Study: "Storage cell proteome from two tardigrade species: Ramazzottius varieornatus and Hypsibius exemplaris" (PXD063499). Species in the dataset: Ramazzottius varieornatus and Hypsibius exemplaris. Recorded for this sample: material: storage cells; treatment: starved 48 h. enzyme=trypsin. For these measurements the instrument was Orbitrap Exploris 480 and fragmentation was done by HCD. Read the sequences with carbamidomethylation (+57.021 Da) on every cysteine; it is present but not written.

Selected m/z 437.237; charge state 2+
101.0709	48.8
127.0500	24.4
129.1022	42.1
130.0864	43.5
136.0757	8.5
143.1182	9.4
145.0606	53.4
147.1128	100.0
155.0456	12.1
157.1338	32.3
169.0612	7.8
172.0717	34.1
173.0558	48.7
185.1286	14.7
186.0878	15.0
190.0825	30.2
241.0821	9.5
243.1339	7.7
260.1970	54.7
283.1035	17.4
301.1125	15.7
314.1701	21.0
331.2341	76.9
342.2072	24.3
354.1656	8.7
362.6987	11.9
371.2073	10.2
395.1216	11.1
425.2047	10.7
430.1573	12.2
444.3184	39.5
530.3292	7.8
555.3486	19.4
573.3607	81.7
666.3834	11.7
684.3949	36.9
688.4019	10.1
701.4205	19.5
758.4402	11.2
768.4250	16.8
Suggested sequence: DGQEIALK [secure, 99%]
Explained intensity: 80%; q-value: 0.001; Protein: Chitin-binding type-2 domain-containing protein (RvY_12651-1, A0A1D1VQN6); Taxon: Ramazzottius varieornatus
What each peak is:
* 147.1128 = y_1
* 260.1970 = y_2
* 331.2341 = y_3
* 444.3184 = y_4
* 573.3607 = y_5
* 701.4205 = y_6
* 758.4402 = y_7
* 173.0558 = b_2
* 301.1125 = b_3
* 430.1573 = b_4
* 129.1022 = y_1-H2O
* 130.0864 = y_1-NH3
* 555.3486 = y_5-H2O
* 684.3949 = y_6-NH3
* 342.2072 = y_6-H2O²⁺
* 371.2073 = y_7-NH3²⁺
* 155.0456 = b_2-H2O
* 283.1035 = b_3-H2O
* 145.0606 = a_2
* 157.1338 = int(IA-CO)
* 185.1286 = int(IA)
* 186.0878 = int(GQ)
* 243.1339 = int(EI)
* 314.1701 = int(EIA)
* 101.0709 = Imm-Q